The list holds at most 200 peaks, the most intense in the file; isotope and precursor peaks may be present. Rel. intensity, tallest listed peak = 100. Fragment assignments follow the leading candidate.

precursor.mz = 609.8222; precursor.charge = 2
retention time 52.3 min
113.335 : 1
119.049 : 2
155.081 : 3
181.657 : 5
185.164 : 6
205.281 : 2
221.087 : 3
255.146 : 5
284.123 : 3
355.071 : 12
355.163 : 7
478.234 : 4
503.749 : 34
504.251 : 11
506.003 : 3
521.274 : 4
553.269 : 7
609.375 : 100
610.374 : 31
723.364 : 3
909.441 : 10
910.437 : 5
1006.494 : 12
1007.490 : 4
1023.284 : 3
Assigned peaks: 553.269 is y4, 723.364 is y6 +AV, 909.441 is y8 +GE, 1006.494 is y9 +P, 503.749 is y9^2, 185.164 is a2, 355.163 is internal PGEA, 504.251 is y9^2 13C, 910.437 is y8 13C, 1007.490 is y9 13C
Best match: LVPGEAVYNEK
Conf.: fairly high
Elemental formula: C55H87N13O18; Explained intensity: 35%; Backbone bonds with an ion: 4 of 10; Cleavage: one end was not made by the enzyme

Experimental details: Organism of origin: Arabidopsis thaliana. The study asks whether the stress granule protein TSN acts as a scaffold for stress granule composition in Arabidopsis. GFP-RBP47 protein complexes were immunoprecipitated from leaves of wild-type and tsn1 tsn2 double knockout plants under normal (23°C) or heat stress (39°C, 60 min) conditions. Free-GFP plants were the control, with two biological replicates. Experimental condition: material: leaf; extract: anti-GFP immunoprecipitate, on-bead tryptic digest. Digestion: trypsin. Acquired on LTQ Orbitrap.